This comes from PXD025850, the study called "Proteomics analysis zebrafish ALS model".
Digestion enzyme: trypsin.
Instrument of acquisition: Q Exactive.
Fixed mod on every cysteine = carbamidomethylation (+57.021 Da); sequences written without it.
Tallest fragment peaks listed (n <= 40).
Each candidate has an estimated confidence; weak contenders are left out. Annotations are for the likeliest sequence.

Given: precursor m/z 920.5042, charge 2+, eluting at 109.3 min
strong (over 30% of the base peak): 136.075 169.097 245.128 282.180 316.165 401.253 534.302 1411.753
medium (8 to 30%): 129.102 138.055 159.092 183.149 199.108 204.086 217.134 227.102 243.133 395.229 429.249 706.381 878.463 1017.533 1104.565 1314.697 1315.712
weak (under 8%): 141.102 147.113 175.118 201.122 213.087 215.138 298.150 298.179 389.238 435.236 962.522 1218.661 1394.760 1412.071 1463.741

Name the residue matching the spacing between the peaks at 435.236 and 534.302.
Gap: 99.066 | Match: valine (V) | Residue mass: 99.068

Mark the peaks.
immonium Y 136.075
int. PA-CO 141.102
int. PA 169.097
y1 175.118
int. LS 201.122
a2 217.134
b2 245.128
int. PAL 282.180
b3 316.165
int. PPLS 395.229
a4 401.253
b4 429.249
y3 435.236
y4 534.302
y13 2+ 706.381
y9 1017.533
y10 1104.565
y12 1314.697
y13 1411.753

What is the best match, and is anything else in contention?
FPALPPLSPALSDVPYR
Chance of being right: 99%
Other possibilities: none

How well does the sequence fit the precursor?
Expected m/z 920.5038; deviation +0.4 ppm.